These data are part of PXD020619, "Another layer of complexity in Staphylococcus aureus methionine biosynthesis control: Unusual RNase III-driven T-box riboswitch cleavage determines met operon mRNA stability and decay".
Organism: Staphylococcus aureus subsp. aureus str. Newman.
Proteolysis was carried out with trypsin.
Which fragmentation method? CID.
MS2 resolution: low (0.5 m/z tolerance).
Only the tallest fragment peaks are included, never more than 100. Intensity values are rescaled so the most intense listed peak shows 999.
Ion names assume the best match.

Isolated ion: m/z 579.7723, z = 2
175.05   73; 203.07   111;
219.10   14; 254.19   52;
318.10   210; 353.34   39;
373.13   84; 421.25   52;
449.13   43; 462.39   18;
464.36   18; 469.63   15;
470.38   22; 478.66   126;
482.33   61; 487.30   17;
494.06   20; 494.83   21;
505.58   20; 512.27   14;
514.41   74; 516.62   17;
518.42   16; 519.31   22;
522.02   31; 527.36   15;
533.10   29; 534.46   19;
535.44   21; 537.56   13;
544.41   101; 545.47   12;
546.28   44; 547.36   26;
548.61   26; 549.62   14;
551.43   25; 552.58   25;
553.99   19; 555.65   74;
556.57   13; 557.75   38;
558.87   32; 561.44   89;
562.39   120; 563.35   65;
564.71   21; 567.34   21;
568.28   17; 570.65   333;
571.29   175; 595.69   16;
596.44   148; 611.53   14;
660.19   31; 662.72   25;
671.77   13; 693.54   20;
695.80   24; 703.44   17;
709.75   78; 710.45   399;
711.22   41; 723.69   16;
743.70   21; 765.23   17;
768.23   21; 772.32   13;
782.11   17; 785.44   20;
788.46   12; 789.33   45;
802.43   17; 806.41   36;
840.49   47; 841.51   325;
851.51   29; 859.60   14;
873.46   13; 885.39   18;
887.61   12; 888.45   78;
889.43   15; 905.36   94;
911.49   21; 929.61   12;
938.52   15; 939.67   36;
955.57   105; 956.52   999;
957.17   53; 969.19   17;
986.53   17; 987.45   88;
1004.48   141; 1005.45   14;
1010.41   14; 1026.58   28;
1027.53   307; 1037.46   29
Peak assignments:
m/z 254.19: y2 +VK(+8)
m/z 353.34: y3 +V
m/z 482.33: y4 +E
m/z 596.44: y5 +N
m/z 710.45: y6 +N
m/z 841.51: y7 +M
m/z 956.52: y8 +D
m/z 478.66: y8^2
m/z 1027.53: y9 +A
m/z 203.07: b2 +MA
m/z 318.10: b3 +D
m/z 449.13: b4 +M
m/z 806.41: b7 +NNE
m/z 905.36: b8 +V
m/z 1004.48: b9 +V
m/z 546.28: b5-17
m/z 660.19: b6-17
m/z 789.33: b7-17
m/z 888.45: b8-17
m/z 987.45: b9-17
m/z 175.05: a2
m/z 570.65: parent-18^2
m/z 889.43: b8-17 M+1
m/z 1005.45: b9 M+1
Candidates:
#1 MADMNNEVVK(+8) | 99%
Mods: a heavy SILAC label on K10 | Calculated mass: 1157.5300 Da | Precursor mass error: +0.0 ppm | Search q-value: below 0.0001 | Observed mass: 1157.530 Da | Stretches of unproven order: none